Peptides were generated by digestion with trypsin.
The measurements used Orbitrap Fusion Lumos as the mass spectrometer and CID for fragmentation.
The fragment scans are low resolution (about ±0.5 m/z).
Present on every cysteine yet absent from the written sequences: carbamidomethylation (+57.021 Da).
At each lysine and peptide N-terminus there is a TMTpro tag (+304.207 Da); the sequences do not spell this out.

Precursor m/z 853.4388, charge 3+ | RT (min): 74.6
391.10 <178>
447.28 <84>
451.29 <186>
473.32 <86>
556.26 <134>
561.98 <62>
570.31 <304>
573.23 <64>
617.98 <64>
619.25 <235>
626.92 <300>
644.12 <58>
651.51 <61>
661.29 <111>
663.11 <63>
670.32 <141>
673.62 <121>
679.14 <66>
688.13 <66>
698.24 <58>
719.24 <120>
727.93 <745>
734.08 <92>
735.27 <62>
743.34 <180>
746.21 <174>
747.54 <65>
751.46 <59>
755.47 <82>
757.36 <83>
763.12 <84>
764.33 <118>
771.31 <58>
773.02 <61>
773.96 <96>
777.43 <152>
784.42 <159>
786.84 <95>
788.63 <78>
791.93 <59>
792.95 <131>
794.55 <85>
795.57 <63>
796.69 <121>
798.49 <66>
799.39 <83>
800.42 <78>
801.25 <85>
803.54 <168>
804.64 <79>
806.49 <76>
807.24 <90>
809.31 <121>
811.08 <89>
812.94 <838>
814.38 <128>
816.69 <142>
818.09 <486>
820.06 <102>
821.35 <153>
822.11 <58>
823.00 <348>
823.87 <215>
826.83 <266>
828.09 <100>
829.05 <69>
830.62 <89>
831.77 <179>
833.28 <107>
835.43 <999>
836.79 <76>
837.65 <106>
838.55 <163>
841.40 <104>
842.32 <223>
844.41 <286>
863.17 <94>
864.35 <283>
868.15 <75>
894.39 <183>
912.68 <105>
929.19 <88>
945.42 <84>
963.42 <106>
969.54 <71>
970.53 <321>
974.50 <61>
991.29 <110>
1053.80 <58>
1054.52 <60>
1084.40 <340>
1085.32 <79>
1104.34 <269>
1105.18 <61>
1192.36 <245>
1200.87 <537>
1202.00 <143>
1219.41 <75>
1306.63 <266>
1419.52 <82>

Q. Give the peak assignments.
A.
y3: 391.10
b5²⁺: 473.32
b2-H2O: 556.26
b7²⁺: 570.31
y5: 619.25
b8²⁺: 626.92
b9²⁺: 670.32
b10²⁺: 727.93
y6: 734.08
b11²⁺: 784.42
y14²⁺: 807.24
y7: 863.17
b5: 945.42
b14²⁺: 970.53
y8: 991.29
b16²⁺: 1084.40
y9: 1104.34
y9 13C: 1105.18
y10: 1219.41
y11: 1306.63
y12: 1419.52

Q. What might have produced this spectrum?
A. IRELEGHISDLQEDLDSER (confident)

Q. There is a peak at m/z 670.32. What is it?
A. m/z 670.32 is assigned as b9²⁺, that is, the first 9 residues (IRELEGHIS), charge 2+.

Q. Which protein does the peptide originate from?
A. Myosin-11 (MYH11, P35749), residues 1113 to 1131.

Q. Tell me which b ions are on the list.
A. b5, b7, b8, b9, b10, b11, b14 and b16.

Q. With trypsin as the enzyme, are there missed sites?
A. 1 found, after R2.